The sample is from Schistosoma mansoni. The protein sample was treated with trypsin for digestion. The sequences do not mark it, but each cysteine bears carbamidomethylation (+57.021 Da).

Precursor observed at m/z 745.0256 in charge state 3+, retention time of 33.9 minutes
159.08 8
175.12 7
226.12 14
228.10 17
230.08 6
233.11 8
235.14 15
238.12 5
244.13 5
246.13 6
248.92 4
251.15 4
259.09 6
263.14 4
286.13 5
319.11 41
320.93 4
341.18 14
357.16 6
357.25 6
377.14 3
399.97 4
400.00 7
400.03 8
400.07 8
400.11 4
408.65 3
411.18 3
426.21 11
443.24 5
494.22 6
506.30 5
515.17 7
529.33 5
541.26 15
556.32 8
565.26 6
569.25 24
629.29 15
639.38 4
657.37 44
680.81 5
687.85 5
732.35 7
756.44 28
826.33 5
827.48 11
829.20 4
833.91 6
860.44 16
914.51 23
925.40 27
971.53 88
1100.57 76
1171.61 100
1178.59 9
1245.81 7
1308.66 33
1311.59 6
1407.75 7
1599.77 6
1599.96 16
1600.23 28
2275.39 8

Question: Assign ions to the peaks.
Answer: 175.12 -> y1 +R | 443.24 -> y4 +NGP | 556.32 -> y5 +I | 657.37 -> y6 +T | 756.44 -> y7 +V | 827.48 -> y8 +A | 914.51 -> y9 +S | 971.53 -> y10 +G | 1100.57 -> y11 +E | 1171.61 -> y12 +A | 1308.66 -> y13 +H | 1407.75 -> y14 +V | 159.08 -> b2 +SA | 319.11 -> b3 +C | 569.25 -> b5 +IH | 826.33 -> b7 +PC | 925.40 -> b8 +V | 426.21 -> y4-NH3 | 541.26 -> a5 | 251.15 -> IH internal | 357.16 -> PCV internal | 411.18 -> CIH internal | 494.22 -> HPCV internal | 565.26 -> PCVHA internal

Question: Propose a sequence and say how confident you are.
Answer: SACIHPCVHAEGSAVTINGPR, high, 99%

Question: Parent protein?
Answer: S-methyl-5'-thioadenosine phosphorylase (I0B503), residues 166 to 186.

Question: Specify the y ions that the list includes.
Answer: y1, y4, y5, y6, y7, y8, y9, y10, y11, y12, y13 and y14.

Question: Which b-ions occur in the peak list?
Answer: b2, b3, b5, b7 and b8.

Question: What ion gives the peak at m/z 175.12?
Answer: Peak at m/z 175.12, assigned y1: the last residue (R), charge 1+.